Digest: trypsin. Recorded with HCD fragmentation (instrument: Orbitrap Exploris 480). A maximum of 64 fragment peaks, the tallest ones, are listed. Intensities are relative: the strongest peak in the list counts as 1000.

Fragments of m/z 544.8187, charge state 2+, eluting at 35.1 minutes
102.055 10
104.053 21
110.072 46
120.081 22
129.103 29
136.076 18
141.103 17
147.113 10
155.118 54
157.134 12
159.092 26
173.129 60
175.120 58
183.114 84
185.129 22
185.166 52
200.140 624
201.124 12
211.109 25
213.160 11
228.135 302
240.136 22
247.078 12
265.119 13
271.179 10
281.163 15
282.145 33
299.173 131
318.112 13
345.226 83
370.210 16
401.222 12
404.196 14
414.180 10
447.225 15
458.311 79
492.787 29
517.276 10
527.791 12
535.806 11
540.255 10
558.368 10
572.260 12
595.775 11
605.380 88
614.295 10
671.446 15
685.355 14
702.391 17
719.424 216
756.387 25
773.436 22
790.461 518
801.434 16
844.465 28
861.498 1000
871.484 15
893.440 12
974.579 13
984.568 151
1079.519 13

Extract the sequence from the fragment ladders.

The precursor at m/z 544.8187 with charge 2+ has a neutral mass of 1087.623 Da.

y ladder from the C-terminus, baseline water + proton = 19.018:
y1 175.120: +156.102 = R
y3 345.226: +170.106 = a gap consistent with A + V, or G + L/I
y4 458.311: +113.085 = L/I
y5 605.380: +147.069 = F
y6 719.424: +114.044 = N
y7 790.461: +71.037 = A
y8 861.498: +71.037 = A
y9 974.579: +113.081 = L/I
Last y ion to whole peptide (MH+): 114.05 = N

b series read N-terminus first; origin at a proton (1.007):
b2 228.135: +227.128 = a gap consistent with A + R, or L/I + N, or Q + V
b3 299.173: +71.038 = A
b4 370.210: +71.037 = A
b? 801.434: +431.224 = a gap, not read here
How far from the last b ion to MH+ minus water? 269.19 = a gap consistent with L/I + R

Given the precursor mass, the b ion at 801.434 and the y ion at 345.226 break bonds that are 57.02 apart: G
Given the precursor mass, the b ion at 801.434 and the y ion at 175.120 break bonds that are 113.08 apart: L/I

Assigned peptide NLAANFLGIR, theoretical mass 1087.614 Da. Telling L from I takes more than these masses.

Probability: 0.99
Annotation:
* 175.12 = y1+
* 345.23 = y3+
* 458.31 = y4+
* 605.38 = y5+
* 719.42 = y6+
* 790.46 = y7+
* 861.50 = y8+
* 974.58 = y9+
* 228.14 = b2+
* 299.17 = b3+
* 370.21 = b4+
* 801.43 = b8+
* 702.39 = y6-NH3+
* 773.44 = y7-NH3+
* 844.47 = y8-NH3+
* 211.11 = b2-NH3+
* 281.16 = b3-H2O+
* 282.15 = b3-NH3+
* 614.30 = b6-NH3+
* 200.14 = a2+
* 271.18 = a3+
* 535.81 = prec-H2O++
* 157.13 = int. LA-CO
* 185.13 = int. LA
* 404.20 = int. AANF
* 120.08 = imm. F